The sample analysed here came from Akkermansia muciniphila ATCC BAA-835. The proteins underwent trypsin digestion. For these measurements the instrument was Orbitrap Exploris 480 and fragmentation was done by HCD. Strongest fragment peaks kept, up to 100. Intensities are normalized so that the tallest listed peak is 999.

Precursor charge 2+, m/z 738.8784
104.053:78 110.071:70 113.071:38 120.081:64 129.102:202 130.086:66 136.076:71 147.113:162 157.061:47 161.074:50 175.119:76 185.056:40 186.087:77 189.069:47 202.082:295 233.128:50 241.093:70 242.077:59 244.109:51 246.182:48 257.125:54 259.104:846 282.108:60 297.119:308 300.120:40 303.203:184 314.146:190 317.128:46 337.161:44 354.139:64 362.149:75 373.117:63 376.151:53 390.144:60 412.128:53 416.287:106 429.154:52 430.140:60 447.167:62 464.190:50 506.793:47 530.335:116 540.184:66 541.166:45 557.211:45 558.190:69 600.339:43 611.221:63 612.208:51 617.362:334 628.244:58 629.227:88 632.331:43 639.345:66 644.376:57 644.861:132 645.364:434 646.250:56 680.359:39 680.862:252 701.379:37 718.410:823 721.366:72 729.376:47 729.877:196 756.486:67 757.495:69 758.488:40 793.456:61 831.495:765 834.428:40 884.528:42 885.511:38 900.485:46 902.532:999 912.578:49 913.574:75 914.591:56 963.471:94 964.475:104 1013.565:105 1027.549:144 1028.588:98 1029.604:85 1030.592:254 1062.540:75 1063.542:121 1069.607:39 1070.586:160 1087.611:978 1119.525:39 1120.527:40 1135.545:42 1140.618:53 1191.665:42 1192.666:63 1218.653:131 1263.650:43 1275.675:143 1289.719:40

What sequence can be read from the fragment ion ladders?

The precursor at m/z 738.8784, charge 2+, has a neutral mass of 1475.742 Da.

The y ions, taken from the C-terminus, build up from water plus a proton (19.018):
y1 147.113: +128.095 = K
y2 246.182: +99.069 = V
y3 303.203: +57.021 = G
y4 416.287: +113.084 = L/I
y5 530.335: +114.048 = N
y6 617.362: +87.027 = S
y7 718.410: +101.048 = T
y8 831.495: +113.085 = L/I
y9 902.532: +71.037 = A
y10 1030.592: +128.060 = Q
y11 1087.611: +57.019 = G
y12 1218.653: +131.042 = M
y13 1275.675: +57.022 = G
Last y ion to whole peptide (MH+): 201.07 = a gap that may be N + S (this step gives no order)

b ions: N-terminus first, starting mass one proton (1.007):
b2 202.082: +201.075 = a gap that may be N + S (this step gives no order)
b3 259.104: +57.022 = G
b4 390.144: +131.040 = M
b5 447.167: +57.023 = G

These singly charged ions give only part of the sequence: [gap 201.075]GMGQALTSNLGVK. Mass does not tell L from I, so L stands for either.

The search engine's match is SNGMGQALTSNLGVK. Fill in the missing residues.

201.075 = SN (calculated 201.075)
Its calculated mass is 1475.740 Da, and the precursor gives 1475.742.

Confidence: 99%
Assigned peaks: imm(M) = 104.05; y1-18 = 129.10; y1-17 = 130.09; y1 = 147.11; int GM-28 = 161.07; b2-17 = 185.06; int GQ = 186.09; int GM = 189.07; b2 = 202.08; b3-18 = 241.09; b3-17 = 242.08; y2 = 246.18; int GQA = 257.13; b3 = 259.10; y3 = 303.20; int MGQ = 317.13; a4 = 362.15; b4-17 = 373.12; b4 = 390.14; y4 = 416.29; b5-18 = 429.15; b5-17 = 430.14; b5 = 447.17; y10-18^2+ = 506.79; y5 = 530.34; b6-18 = 557.21; y6-17 = 600.34; y6 = 617.36; y7-17 = 701.38; y7 = 718.41; prec-18^2+ = 729.88; y8 = 831.50; y9-18 = 884.53; y9-17 = 885.51; y9 = 902.53; y10-17 = 1013.57; y10 = 1030.59; y11-18 = 1069.61; y11-17 = 1070.59; y11 = 1087.61; y12 = 1218.65; y13 = 1275.68